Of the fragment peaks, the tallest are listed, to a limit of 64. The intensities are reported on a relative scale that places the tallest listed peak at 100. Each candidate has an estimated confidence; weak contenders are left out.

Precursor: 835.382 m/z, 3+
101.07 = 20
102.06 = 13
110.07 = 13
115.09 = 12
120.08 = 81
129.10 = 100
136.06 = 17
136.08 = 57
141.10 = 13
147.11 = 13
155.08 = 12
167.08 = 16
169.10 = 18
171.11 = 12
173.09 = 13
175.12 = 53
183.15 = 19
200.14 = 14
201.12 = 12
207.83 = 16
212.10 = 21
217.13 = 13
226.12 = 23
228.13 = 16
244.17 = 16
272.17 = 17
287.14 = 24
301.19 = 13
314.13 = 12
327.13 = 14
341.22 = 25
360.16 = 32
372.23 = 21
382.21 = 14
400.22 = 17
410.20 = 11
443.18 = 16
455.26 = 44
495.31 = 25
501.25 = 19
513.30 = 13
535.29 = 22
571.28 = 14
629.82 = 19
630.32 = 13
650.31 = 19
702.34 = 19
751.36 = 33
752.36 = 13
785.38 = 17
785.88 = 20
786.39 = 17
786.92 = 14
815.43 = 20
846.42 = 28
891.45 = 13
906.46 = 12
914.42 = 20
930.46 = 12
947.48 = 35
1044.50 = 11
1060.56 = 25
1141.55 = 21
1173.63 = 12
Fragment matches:
- y1+, 147.11
- y3+, 301.19
- y4+, 400.22
- y5+, 513.30
- y9+, 947.48
- y10+, 1044.50
- y14++, 785.88
- b2+, 244.17
- b5+, 501.25
- b7++, 360.16
- y1-H2O+, 129.10
- y5-H2O+, 495.31
- y9-NH3+, 930.46
- b2-H2O+, 226.12
- a1+, 101.07
- y4-H2O+ or y7++, 382.21
- imm. Y, 136.08
Call: KDVSAC[+57.0215]GDTT[+79.9663]NAC[+57.0215]PALYSLVPGK - very low / KDVS[+79.9663]AC[+57.0215]GDTTNAC[+57.0215]PALYSLVPGK - very low / KDVSAC[+57.0215]GDT[+79.9663]TNAC[+57.0215]PALYSLVPGK - very low
These differ only in where the modification sits.
Neutral mass: 2503.124 Da

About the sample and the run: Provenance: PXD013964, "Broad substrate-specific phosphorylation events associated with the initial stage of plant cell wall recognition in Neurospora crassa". The sample material stems from Neurospora crassa. Recorded for this sample: strain: FGSC 2489; genotype: wild type; medium: Vogel's salts, pre-grown on 2% sucrose; treatment: D-glucose; dose: 2 mM; time: 2 minute; extract: IMAC phosphopeptide enrichment. MS instrument: Q Exactive. Fragment m/z values are accurate only to about 0.5.